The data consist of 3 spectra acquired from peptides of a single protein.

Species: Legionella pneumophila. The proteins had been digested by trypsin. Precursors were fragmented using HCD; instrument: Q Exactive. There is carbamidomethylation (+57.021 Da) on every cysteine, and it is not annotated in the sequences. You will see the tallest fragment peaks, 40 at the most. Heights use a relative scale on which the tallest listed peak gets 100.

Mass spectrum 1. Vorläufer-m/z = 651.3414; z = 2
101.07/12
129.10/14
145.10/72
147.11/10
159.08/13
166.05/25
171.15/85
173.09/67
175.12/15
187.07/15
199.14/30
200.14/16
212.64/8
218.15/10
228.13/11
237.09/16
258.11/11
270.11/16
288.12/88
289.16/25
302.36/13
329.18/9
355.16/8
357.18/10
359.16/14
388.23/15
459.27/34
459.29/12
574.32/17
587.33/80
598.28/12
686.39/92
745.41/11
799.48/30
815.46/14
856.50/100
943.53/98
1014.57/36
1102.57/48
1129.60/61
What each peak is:
y1+ +R 175.12
y2+ +N 289.16
y3+ +V 388.23
y4+ +A 459.27
y5+ +Q 587.33
y6+ +V 686.39
y7+ +L 799.48
y8+ +G 856.50
y9+ +S 943.53
y10+ +A 1014.57
y11+ +D 1129.60
b2+ +TA 173.09
b3+ +D 288.12
b4+ +A 359.16
b3-H2O+ 270.11
b7-H2O+ 598.28
a2+ 145.10
int. AS 159.08
int. AD 187.07
int. VQ-CO 200.14
int. VQ 228.13
int. ADA 258.11
int. ASGL 329.18
immonium Q 101.07
Match: TADASGLVQAVNR - 90%

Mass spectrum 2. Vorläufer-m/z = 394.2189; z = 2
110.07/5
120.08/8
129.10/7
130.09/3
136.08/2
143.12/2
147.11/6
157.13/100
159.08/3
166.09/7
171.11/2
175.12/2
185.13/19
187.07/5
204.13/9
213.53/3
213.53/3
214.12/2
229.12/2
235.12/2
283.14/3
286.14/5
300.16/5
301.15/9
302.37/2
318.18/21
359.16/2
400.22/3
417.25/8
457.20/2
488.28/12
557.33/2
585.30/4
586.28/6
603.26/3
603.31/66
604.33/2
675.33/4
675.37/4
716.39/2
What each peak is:
y1+ +K 147.11
y2+ +G 204.13
y3+ +N 318.18
y4+ +V 417.25
y5+ +A 488.28
y6+ +D 603.31
y7+ +I 716.39
b2+ +AI 185.13
b3+ +D 300.16
y1-H2O+ 129.10
y1-NH3+ 130.09
y3-NH3+ 301.15
y4-NH3+ 400.22
y6-H2O+ 585.30
y6-NH3+ 586.28
a2+ 157.13
int. AV-CO 143.12
int. DA-CO 159.08
int. AV 171.11
int. DA 187.07
int. VN 214.12
int. ID 229.12
int. DAV 286.14
Match: AIDAVNGK - 99%

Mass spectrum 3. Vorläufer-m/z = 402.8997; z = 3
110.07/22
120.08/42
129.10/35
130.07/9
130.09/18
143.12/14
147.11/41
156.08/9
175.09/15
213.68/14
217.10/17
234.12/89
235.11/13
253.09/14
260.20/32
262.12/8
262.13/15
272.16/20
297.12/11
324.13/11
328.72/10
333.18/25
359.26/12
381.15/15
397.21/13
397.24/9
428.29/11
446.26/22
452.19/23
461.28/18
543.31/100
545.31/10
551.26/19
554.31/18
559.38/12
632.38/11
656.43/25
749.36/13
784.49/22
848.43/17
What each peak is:
y1+ +K 147.11
y2+ +L 260.20
y3+ +V 359.26
y5+ +SL 559.38
y6+ +P 656.43
y6++ 328.72
y8+ +GA 784.49
y9++ +H 461.28
y11++ +AD 554.31
b6+ 551.26
b9+ +PSL 848.43
y1-H2O+ 129.10
y1-NH3+ 130.09
y11-H2O++ 545.31
a2+ 143.12
int. ADH 324.13
int. ADHG 381.15
int. PSLV 397.24
immonium H 110.07
Match: VADHGAPSLVLK - 99%

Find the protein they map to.
Outer membrane protein assembly factor BamB (bamB, Q5X521).

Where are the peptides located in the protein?
TADASGLVQAVNR (76-88), AIDAVNGK (165-172), VADHGAPSLVLK (176-187).

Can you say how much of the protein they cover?
Coverage 9% (33/384 residues).